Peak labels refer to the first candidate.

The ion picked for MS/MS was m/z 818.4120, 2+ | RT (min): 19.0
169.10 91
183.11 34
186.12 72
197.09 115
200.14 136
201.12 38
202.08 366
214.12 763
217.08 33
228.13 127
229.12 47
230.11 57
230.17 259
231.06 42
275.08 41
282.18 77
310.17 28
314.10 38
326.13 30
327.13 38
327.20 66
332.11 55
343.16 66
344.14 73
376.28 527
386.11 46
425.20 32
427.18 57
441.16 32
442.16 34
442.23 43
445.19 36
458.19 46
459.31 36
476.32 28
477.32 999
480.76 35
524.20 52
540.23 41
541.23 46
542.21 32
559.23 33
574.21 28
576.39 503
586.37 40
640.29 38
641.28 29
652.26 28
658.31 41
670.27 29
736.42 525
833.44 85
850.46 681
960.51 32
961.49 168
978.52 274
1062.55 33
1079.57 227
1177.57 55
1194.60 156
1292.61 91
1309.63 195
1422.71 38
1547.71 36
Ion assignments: 183.11: internal VT-H2O, 186.12: a2, 197.09: b2-NH3, 200.14: internal NL-CO, 201.12: internal VT, 214.12: b2, 217.08: internal DT, 228.13: internal NL, 229.12: internal LD, 230.11: internal TQ, 230.17: tag ion, 231.06: internal DD, 275.08: internal NC[Carbamidomethyl], 310.17: b3-NH3, 314.10: internal DDT-H2O, 327.20: b3, 332.11: internal DDT, 343.16: internal NLD, 344.14: internal LDD, 376.28: y1, 425.20: b4-NH3, 442.23: b4, 445.19: internal LDDT, 458.19: internal NLDD, 459.31: y2-H2O, 477.32: y2, 480.76: y6-H2O 2+, 540.23: b5-NH3, 576.39: y3, 640.29: b6-H2O, 641.28: b6-NH3, 658.31: b6, 736.42: y4, 833.44: y5-NH3, 850.46: y5, 960.51: y6-H2O, 961.49: y6-NH3, 978.52: y6, 1062.55: y7-NH3, 1079.57: y7, 1177.57: y8-NH3, 1194.60: y8, 1292.61: y9-NH3, 1309.63: y9, 1422.71: y10
Sequence: VNLDDTQNC[Carbamidomethyl]VTK[TMT6plex]
Assignment confidence: very high
Mods: carbamidomethylation on C9 and a TMT 6/10/11-plex tag on K12
Chemical formula: C64[13C]4H115N18[15N]O25S
Theoretical neutral mass: 1634.8137 Da
Matched intensity: 86%
Bond coverage: 10 of 11
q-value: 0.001
Protein: PKD domain-containing protein (EU348_11675, A0A411DN53)
Measured neutral mass: 1634.809 Da
Residues the ladder does not order: V1-N2

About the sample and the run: Organism(s): Chryseobacterium sp. P567. Digestion enzyme: trypsin. Note that the data were acquired on Orbitrap Exploris 480 with HCD fragmentation.